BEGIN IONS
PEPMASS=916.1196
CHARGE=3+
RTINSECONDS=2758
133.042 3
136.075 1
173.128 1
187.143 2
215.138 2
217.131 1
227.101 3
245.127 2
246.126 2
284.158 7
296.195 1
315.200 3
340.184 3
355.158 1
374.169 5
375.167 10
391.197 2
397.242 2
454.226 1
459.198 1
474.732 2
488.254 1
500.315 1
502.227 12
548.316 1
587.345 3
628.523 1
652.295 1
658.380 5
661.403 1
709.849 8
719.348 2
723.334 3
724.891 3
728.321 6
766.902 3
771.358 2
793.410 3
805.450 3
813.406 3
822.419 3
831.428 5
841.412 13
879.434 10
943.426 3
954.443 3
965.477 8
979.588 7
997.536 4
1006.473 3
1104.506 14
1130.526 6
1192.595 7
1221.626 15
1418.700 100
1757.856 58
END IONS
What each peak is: 315.200 y3, 500.315 y5, 587.345 y6, 658.380 y7, 805.450 y8, 965.477 y9, 1192.595 y12, 1418.700 y14, 709.849 y14^2, 1757.856 y17, 879.434 y17^2, 215.138 b2, 375.167 b3, 488.254 b4, 474.732 y9-NH3^2, 187.143 a2, 217.131 internal PF-CO, 227.101 internal PE, 245.127 internal PF, 340.184 internal PEL, 355.158 internal EQP, 374.169 internal PFE, 454.226 internal PEGAV, 502.227 internal PFEQ, 728.321 internal PFEQPE, 133.042 C(cam) immonium
Ranked matches:
  TLC[Carbamidomethyl]IPFEQPELPEGAVC[Carbamidomethyl]FASGKPAK 99%
Modified residues: carbamidomethylation on C3 and carbamidomethylation on C17
Molecular formula: C123H192N30O37S2
Cleavages seen: 12 of 24
Protein match: proline--tRNA ligase (PPAR00522_LOCUS13605, A0A7S0V630)
Protein positions: 514-538
Measured neutral mass: 2745.337 Da
Stretches of unproven order: T1-L2, P5-Q8, P9-L11, P12-E13, G14-V16, G21-K22, P23-K25

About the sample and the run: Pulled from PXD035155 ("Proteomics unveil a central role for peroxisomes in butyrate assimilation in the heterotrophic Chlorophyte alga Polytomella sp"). Derived from Polytomella sp. SAG 198.80. Peptides were generated by digestion with trypsin. Run on Q Exactive HF.